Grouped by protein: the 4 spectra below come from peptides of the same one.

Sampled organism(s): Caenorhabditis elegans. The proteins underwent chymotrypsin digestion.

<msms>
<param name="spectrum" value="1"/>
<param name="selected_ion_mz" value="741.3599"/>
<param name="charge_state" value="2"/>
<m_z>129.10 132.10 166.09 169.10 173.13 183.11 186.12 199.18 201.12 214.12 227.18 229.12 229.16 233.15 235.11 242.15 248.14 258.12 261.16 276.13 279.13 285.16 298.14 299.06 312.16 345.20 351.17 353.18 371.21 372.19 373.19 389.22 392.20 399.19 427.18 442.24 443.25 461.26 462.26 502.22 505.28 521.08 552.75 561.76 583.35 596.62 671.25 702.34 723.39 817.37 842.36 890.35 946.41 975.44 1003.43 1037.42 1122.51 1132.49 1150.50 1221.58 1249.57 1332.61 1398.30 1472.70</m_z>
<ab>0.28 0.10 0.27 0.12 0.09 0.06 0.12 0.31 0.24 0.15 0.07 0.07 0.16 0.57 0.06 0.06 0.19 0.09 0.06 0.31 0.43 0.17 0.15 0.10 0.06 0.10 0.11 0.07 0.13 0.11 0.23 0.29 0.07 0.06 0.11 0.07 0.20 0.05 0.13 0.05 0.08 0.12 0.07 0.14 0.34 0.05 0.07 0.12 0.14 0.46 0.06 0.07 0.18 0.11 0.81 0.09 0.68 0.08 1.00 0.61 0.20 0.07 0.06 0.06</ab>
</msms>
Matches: {"ISERTDDEGFVTL": "99%"}
Annotated peaks:
132.10: y1
173.13: a2
183.11: b2-H2O
201.12: b2
233.15: y2
312.16: b3-H2O
502.22: b9²⁺
702.34: b6
817.37: b7
946.41: b8
975.44: a9
1003.43: b9
1122.51: a10
1132.49: b10-H2O
1150.50: b10
1221.58: a11
1249.57: b11
1332.61: b12-H2O

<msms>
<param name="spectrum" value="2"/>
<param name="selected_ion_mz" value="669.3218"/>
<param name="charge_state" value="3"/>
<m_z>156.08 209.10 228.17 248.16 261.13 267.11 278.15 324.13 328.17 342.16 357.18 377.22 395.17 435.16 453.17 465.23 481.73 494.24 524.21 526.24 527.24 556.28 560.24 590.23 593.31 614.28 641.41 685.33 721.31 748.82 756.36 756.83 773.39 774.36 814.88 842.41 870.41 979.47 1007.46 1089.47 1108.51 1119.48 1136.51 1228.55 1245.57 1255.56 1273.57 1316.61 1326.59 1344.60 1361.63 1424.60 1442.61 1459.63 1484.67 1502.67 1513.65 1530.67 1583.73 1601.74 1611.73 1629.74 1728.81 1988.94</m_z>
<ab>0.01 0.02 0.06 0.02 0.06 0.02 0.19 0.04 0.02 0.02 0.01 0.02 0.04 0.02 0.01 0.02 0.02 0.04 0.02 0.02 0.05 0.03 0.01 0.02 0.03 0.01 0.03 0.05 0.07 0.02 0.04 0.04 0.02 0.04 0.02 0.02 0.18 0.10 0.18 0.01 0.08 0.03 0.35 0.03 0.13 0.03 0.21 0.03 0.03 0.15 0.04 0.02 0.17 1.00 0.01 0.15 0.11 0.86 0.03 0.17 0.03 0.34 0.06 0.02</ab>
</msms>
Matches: {"GNRVEEANHEHADAVVKM": "99%"}
Annotated peaks:
156.08: b3-NH3²⁺
209.10: internal HA
228.17: internal VK
261.13: y2-NH3
267.11: internal HE
278.15: y2
324.13: internal HAD
328.17: b3
357.18: internal ADAV
377.22: y3
395.17: internal HADA
453.17: internal EHAD
556.28: b5
560.24: b10-NH3²⁺
685.33: b6
721.31: b13-H2O²⁺
756.36: b7
756.83: b14-H2O²⁺
842.41: a8
870.41: b8
979.47: a9
1007.46: b9
1108.51: a10
1119.48: b10-NH3
1136.51: b10
1245.57: a11
1255.56: b11-H2O
1273.57: b11
1316.61: a12
1326.59: b12-H2O
1344.60: b12
1442.61: b13-NH3
1459.63: b13
1502.67: a14
1513.65: b14-NH3
1530.67: b14
1601.74: a15
1611.73: b15-H2O
1629.74: b15
1728.81: b16

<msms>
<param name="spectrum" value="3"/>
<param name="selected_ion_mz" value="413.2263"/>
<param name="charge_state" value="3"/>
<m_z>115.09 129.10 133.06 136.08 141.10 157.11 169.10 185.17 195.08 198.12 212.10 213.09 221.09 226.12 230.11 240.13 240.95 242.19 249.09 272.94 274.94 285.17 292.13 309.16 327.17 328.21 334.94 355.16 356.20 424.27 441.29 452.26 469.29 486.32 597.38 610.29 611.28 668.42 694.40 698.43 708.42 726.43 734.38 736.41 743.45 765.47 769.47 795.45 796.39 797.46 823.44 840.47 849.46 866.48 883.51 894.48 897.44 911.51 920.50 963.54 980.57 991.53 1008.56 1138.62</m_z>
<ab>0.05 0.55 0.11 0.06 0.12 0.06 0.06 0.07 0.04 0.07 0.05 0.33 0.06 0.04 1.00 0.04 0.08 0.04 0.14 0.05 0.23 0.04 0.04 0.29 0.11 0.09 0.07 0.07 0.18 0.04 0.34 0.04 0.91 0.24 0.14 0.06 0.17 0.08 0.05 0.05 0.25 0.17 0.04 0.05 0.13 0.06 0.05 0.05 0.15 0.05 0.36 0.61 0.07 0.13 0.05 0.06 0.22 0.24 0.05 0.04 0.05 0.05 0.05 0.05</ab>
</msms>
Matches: {"RQAIKENPAPN": "95%"}
Annotated peaks:
133.06: y1
141.10: internal PA-CO
169.10: internal PA
212.10: y2-H2O
213.09: y2-NH3
230.11: y2
242.19: internal IK
285.17: b2
328.21: a3
356.20: b3
441.29: a4
452.26: b4-NH3
469.29: b4
597.38: b5
698.43: a6
708.42: b6-H2O
726.43: b6
823.44: b7-NH3
840.47: b7
920.50: b8-NH3
980.57: a9
991.53: b9-NH3
1008.56: b9

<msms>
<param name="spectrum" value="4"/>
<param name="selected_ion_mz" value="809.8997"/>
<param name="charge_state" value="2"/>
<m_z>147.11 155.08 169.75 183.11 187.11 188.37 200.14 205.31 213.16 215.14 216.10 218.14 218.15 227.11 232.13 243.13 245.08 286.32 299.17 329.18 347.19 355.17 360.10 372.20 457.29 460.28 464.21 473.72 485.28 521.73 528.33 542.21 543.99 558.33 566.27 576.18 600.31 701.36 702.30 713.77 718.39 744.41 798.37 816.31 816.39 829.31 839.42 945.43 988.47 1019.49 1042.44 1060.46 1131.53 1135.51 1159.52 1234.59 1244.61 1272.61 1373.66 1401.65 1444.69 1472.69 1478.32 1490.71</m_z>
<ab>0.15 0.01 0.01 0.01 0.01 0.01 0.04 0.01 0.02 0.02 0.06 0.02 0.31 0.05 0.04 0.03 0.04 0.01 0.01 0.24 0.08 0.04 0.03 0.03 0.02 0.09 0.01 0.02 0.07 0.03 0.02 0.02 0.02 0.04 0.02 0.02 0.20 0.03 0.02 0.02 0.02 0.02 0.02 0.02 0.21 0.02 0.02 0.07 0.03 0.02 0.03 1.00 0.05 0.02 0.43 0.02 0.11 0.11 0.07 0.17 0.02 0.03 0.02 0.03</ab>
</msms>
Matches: {"SRQIDTDEDVIEAK": "99%"}
Annotated peaks:
147.11: y1
200.14: y2-H2O
213.16: internal VI
215.14: internal IE-CO
218.15: y2
227.11: b2-NH3
243.13: internal IE
245.08: internal DE
329.18: y3-H2O
347.19: y3
355.17: b3-NH3
360.10: internal DED
372.20: b3
457.29: a4
460.28: y4
464.21: b8-H2O²⁺
485.28: b4
521.73: b9-H2O²⁺
600.31: b5
701.36: b6
798.37: b7-H2O
816.39: b7
945.43: b8
1019.49: y9
1042.44: b9-H2O
1060.46: b9
1131.53: a10
1159.52: b10
1244.61: a11
1272.61: b11
1373.66: a12
1401.65: b12
1444.69: a13
1472.69: b13

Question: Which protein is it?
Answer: Nucleoporin Nup54 alpha-helical domain-containing protein (npp-1, Q9U3B9).

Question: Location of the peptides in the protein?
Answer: ISERTDDEGFVTL (320-332), RQAIKENPAPN (452-462), GNRVEEANHEHADAVVKM (497-514), SRQIDTDEDVIEAK (542-555).

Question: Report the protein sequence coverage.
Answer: Coverage 9% (56/639 residues).